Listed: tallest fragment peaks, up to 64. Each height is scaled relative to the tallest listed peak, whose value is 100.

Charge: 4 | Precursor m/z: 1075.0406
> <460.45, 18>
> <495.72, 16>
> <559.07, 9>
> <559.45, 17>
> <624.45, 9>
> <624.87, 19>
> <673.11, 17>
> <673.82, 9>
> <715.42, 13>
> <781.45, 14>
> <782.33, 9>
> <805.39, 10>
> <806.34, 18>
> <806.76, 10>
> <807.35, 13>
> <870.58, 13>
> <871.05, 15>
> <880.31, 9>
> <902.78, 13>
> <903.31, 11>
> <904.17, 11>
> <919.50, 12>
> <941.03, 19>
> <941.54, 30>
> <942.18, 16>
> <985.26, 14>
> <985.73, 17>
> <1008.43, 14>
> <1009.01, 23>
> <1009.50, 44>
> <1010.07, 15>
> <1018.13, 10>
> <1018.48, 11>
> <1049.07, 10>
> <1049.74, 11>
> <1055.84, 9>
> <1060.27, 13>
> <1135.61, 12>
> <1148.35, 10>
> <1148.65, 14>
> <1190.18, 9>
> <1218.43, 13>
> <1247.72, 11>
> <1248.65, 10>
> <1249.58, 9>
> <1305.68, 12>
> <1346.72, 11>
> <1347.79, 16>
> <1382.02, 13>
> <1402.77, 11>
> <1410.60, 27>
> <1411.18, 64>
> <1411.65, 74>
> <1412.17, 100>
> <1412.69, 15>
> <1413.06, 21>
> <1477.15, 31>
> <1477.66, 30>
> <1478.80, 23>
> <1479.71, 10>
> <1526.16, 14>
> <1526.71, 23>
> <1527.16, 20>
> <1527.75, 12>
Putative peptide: (+304.21)-VLEC(+57.02)LASGIVMPDGSGIYDPC(+57.02)EK(+304.21)EATDAIGHLDR
Reliability: 90%
Mass error: -0.7 ppm
Backbone bonds with an ion: 7 of 33
Stretches of unproven order: V1-C4, A6-I9, P12-P20, C21-D27, A28-R34
Fragment ions: {"781.45": "y7", "782.33": "y7 isotope", "806.34": "b4", "919.50": "b5", "941.03": "y23³⁺", "1190.18": "b20²⁺", "1247.72": "b9", "1248.65": "b9 isotope", "1346.72": "b10", "1410.60": "y23²⁺", "1477.66": "b11", "1478.80": "b11 isotope", "1526.16": "y25²⁺"}

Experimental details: In terms of species, the sample is from Homo sapiens. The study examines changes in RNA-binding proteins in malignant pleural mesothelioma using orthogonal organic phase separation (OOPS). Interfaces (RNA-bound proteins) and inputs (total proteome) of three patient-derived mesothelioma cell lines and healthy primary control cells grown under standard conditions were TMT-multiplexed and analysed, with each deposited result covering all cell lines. The digestion used trypsin. MS instrument: Orbitrap Fusion Lumos | fragmentation: CID. Expect fragment mass errors of up to 0.5 m/z.